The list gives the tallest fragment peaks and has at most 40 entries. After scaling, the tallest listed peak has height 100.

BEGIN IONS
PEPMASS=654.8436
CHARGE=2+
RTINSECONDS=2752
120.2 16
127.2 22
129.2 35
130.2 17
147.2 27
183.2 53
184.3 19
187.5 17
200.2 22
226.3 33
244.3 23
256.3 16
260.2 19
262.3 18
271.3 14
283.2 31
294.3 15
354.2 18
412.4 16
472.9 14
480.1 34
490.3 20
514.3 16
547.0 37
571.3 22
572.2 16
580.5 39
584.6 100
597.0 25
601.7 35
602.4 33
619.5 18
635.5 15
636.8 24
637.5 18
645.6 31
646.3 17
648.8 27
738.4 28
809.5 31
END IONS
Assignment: EK[+43.0058]AQATFTEIK (very likely, 90%)
Precursor mass error: +0.4 ppm; Explained intensity: 29%; Bonds covered: 6 of 10; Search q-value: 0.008; Organism: Mus musculus; Stretches of unproven order: E1-Q4, T8-E9
Fragment ions:
120.2  imm(F)
129.2  y1-18
147.2  y1
260.2  y2
283.2  b2-18
354.2  b3-18
490.3  y4
571.3  b5
637.5  y5
645.6  precursor-18^2+
738.4  y6
809.5  y7

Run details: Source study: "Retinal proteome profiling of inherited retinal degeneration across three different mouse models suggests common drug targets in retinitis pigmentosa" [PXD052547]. Source organism: Mus musculus. Sample conditions: material: retina; genotype: RhoP23H/WT heterozygous; health: retinitis pigmentosa model (autosomal dominant). Digest: trypsin. Run on Orbitrap Fusion Lumos, fragmented with HCD. Fragment tolerance: 0.5 m/z.